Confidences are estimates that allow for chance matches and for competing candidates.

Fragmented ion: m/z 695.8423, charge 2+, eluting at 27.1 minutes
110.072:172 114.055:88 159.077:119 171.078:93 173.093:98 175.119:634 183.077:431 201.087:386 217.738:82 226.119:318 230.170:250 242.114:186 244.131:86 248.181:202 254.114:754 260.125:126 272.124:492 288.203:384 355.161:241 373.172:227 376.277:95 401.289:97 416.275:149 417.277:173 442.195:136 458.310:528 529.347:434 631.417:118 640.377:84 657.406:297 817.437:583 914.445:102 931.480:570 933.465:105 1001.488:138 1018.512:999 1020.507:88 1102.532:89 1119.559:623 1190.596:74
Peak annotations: b1 (114.055); int(SA) (159.077); a2 (173.093); y1 (175.119); b2-H2O (183.077); b2 (201.087); int(SAT-H2O) (242.114); a3 (244.131); b3-H2O (254.114); int(SAT) (260.125); b3 (272.124); y2 (288.203); b4-H2O (355.161); b4 (373.172); y3 (401.289); b5-H2O (442.195); y4 (458.310); y5 (529.347); y6-NH3 (640.377); y6 (657.406); y7 (817.437); y8-NH3 (914.445); y8 (931.480); y9-NH3 (1001.488); y9 (1018.512); y10-NH3 (1102.532); y10 (1119.559); y11 (1190.596)
Suggested sequence: (+42.01)-ASATSNC(+57.02)QAGLLR, probability 0.99
Mods: acetylation on the N-terminus and carbamidomethylation on C7 | Calculated mass: 1389.6671 Da | Error: +2.1 ppm | Share of listed intensity explained: 83% | Bonds covered: 12 of 12 | Precursor neutral mass: 1389.670 Da

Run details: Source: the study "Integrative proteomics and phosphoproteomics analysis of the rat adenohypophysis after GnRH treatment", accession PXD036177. Source organism: Rattus norvegicus. The sample: material: adenohypophysis; multiplexed conditions: negative control and GnRH (gonadorelin) treated. The protease used was trypsin. Which instrument and fragmentation? Q Exactive HF and HCD.